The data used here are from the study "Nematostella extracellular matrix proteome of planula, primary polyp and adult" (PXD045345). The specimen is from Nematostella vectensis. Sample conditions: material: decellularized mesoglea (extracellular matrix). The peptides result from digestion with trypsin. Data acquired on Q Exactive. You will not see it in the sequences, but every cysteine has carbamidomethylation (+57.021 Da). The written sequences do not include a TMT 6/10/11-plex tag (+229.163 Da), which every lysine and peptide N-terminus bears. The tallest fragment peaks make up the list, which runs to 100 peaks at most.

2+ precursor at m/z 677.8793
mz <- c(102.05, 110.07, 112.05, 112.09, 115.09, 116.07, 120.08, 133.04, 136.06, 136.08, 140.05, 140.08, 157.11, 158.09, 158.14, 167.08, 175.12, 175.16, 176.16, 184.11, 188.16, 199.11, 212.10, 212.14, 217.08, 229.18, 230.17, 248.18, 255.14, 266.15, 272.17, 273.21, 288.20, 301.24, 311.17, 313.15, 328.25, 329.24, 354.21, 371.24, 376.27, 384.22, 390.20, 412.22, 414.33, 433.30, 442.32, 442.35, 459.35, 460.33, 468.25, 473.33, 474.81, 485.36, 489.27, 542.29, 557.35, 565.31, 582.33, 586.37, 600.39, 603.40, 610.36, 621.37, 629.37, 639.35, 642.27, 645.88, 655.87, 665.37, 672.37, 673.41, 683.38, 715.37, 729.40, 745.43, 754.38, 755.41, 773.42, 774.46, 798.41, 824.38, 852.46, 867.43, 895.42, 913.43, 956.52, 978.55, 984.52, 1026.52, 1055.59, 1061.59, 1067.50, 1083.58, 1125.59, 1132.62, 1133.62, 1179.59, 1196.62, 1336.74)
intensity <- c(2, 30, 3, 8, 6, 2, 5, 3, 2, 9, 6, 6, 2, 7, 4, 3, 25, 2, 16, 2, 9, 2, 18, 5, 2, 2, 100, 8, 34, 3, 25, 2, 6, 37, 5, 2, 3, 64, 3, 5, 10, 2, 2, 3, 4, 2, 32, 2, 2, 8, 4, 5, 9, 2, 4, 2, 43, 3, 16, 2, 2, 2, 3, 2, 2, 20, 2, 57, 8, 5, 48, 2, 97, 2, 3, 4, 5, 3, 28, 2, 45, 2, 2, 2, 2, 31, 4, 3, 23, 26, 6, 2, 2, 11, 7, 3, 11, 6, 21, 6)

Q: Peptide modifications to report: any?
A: Yes, the peptide is modified: deamidation on N3.

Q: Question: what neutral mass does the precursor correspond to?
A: Multiplying (m/z − 1.00728) by 2 gives a neutral mass of 1353.744 Da.

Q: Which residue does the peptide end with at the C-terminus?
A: Arginine, written R.

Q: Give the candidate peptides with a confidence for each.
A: VIN[+0.9840]DTPNVPR
Assignment confidence: almost certain
Close rivals: nothing close

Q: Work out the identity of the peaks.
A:
ion	m/z
y1	175.12
y2	272.17
y3	371.24
y5	582.33
y6	683.38
y7	798.41
y8	913.43
y9	1026.52
b1	329.24
b2	442.32
b3	557.35
b4	672.37
b5	773.42
b7	984.52
b8	1083.58
y1-H2O	157.11
y1-NH3	158.09
y2-NH3	255.14
y3-NH3	354.21
y4-NH3	468.25
y5-NH3	565.31
y6-H2O	665.37
y8-H2O	895.42
b5-H2O	755.41
b6-H2O	852.46
a1	301.24
a2	414.33
a5	745.43
a7	956.52
a8	1055.59
int. PN-CO	184.11
int. TP	199.11
int. PN	212.10
int. DT	217.08
int. PNV	311.17
int. TPN	313.15
int. TPNV	412.22
immonium R-NH3	112.09
intact tag	230.17

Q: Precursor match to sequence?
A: The calculated m/z comes out at 677.8800, for an error of -1.1 ppm.